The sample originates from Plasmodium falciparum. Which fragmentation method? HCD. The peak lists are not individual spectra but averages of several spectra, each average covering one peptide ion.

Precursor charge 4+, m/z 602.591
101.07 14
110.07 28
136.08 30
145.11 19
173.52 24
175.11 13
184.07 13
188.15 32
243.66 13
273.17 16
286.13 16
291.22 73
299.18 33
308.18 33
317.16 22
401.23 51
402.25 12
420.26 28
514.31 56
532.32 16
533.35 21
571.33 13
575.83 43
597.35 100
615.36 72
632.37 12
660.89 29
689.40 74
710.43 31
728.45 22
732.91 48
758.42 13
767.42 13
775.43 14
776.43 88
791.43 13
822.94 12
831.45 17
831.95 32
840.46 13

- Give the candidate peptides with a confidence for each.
  - (itraq4)-QQITIQSSGGLSK(itraq4)EEIEK(itraq4) | almost certain, 99%

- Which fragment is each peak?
  imm. Q = 101.07, whole tag = 145.11, b1 = 273.17, y1 = 291.22, b2 = 401.23, y2-H2O = 402.25, y2 = 420.26, b3 = 514.31, y6++ = 532.32, y3 = 533.35, y7++ = 575.83, b4-H2O = 597.35, b4 = 615.36, y8++ = 632.37, y9++ = 660.89, y10++ = 689.40, b5-H2O = 710.43, b5 = 728.45, y11++ = 732.91, y12-H2O++ = 767.42, y12++ = 776.43, y5 = 791.43, y13-H2O++ = 831.45, y13-NH3++ = 831.95, y13++ = 840.46